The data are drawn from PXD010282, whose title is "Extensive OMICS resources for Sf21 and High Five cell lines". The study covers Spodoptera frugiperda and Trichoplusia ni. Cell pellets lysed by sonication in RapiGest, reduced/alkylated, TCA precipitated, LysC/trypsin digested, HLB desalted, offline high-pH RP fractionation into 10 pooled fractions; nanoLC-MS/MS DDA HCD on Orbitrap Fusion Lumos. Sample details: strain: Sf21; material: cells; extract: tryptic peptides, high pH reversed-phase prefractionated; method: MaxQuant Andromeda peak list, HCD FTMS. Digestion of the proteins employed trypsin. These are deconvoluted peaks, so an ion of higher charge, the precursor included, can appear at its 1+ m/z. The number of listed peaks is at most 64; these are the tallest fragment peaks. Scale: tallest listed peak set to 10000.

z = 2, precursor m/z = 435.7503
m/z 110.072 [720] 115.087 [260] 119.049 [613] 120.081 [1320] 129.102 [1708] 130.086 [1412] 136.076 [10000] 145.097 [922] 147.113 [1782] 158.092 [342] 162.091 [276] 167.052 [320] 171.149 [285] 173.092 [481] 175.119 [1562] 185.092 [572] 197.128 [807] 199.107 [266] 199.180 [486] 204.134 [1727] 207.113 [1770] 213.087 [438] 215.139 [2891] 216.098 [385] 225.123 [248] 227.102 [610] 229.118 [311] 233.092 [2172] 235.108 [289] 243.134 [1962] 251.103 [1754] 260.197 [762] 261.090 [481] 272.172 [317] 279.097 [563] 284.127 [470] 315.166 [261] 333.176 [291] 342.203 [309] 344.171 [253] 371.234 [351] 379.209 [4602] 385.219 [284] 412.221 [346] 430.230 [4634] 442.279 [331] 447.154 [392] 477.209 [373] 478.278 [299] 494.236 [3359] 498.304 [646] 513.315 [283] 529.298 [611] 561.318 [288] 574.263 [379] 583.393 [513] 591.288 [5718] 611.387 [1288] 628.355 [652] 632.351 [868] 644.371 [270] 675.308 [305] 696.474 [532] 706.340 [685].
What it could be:
1. LEVVPEGK, firm
Precursor error: +0.2 ppm
From protein: Asparagine--tRNA ligase, cytoplasmic (LOC118274672, A0A2H1VNU9)
Measured neutral mass: 869.486 Da
Order not shown by the fragments: none
Peaks accounted for: y1-H2O 129.10 | y1-NH3 130.09 | y1 147.11 | y2 204.13 | a2 215.14 | b2-H2O 225.12 | b2 243.13 | internal-PEG 284.13 | y3-H2O 315.17 | y3 333.18 | b3 342.20 | y7^2 379.21 | y4-H2O 412.22 | y4 430.23 | y5 529.30